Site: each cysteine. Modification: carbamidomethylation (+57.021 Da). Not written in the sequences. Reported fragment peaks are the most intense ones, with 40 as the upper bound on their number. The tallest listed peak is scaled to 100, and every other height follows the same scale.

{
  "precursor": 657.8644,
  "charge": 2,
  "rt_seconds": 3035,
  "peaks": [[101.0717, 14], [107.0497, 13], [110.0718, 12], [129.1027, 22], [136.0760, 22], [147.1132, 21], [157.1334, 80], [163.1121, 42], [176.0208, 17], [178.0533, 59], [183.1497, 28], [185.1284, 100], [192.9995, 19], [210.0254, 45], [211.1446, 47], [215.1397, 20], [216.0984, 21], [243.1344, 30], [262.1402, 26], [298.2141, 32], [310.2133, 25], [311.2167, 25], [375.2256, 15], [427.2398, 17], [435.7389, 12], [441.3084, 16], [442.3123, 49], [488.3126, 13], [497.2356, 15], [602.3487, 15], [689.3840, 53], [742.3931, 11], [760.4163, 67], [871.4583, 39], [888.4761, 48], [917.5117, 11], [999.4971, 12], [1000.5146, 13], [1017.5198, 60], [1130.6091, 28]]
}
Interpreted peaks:
147.1132 → y1
262.1402 → y2
375.2256 → y3
488.3126 → y4
602.3487 → y5
689.3840 → y6
760.4163 → y7
888.4761 → y8
1017.5198 → y9
1130.6091 → y10
185.1284 → b2
298.2141 → b3
129.1027 → y1-H2O
871.4583 → y8-NH3
435.7389 → y8-H2O++
999.4971 → y9-H2O
157.1334 → a2
215.1397 → int LE-CO
243.1344 → int LE
101.0717 → imm(Q)
Call: ALLEQASNLLDK, 99%
PTMs: none; Chemical formula: C57H99N15O20; Precursor error: -3.7 ppm; Intensity explained: 58%; Backbone bonds with an ion: 10 of 11; Measured neutral mass: 1313.714 Da; Peptide ends: one end was not made by the enzyme; Order not shown by the fragments: A1-L2

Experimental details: Digestion of the proteins employed trypsin. MS instrument: Q Exactive | fragmentation: HCD.